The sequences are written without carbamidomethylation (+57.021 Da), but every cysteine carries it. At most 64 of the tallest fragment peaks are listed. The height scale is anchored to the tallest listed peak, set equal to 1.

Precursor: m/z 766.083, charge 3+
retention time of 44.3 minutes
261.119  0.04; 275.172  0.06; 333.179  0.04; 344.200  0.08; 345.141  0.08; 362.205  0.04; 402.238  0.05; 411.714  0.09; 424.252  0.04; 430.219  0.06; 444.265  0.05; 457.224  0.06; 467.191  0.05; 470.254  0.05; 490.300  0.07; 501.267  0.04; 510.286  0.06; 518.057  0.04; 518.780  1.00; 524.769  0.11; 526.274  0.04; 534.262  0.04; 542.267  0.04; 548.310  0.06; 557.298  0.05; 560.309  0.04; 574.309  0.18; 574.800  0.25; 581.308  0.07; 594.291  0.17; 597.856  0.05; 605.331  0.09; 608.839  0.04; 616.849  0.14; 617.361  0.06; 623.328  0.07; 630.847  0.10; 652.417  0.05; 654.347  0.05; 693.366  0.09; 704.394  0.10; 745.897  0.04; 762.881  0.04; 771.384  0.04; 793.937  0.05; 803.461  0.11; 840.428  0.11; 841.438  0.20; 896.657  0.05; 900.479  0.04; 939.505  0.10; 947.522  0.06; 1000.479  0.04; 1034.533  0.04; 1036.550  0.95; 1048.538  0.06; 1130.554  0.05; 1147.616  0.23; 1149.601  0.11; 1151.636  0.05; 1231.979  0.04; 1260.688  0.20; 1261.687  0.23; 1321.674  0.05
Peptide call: VKDVYVVTDQIPVFVTMSQK
Estimated probability: 0.99
Alternatives: none close
Modified residues: none | Molecular formula: C105H170N24O31S | Monoisotopic mass: 2295.2185 Da | Bond coverage: 11 of 19 | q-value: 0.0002 | Residues the ladder does not order: V1-Y5, T8-Q10, T16-M17, Q19-K20
Assigned peaks:
518.78 → y9^2
1036.55 → y9
1261.69 → b11 isotope
1147.62 → b10
1260.69 → b11
574.31 → b10^2
594.29 → y5
840.43 → y7
803.46 → b7
704.39 → b6
939.51 → y8
630.85 → b11^2
411.71 → y7-H2O^2
605.33 → b5
693.37 → y6
345.14 → internal-TDQ
344.20 → internal-PVF
275.17 → y2
402.24 → b7^2
793.94 → b14-NH3^2
470.25 → y8^2
362.21 → y3
424.25 → b4-H2O
501.27 → b9-H2O^2

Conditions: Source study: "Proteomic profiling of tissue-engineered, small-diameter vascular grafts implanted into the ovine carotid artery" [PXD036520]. Biological source: Ovis aries. Protease used: trypsin. Data were collected on timsTOF Pro.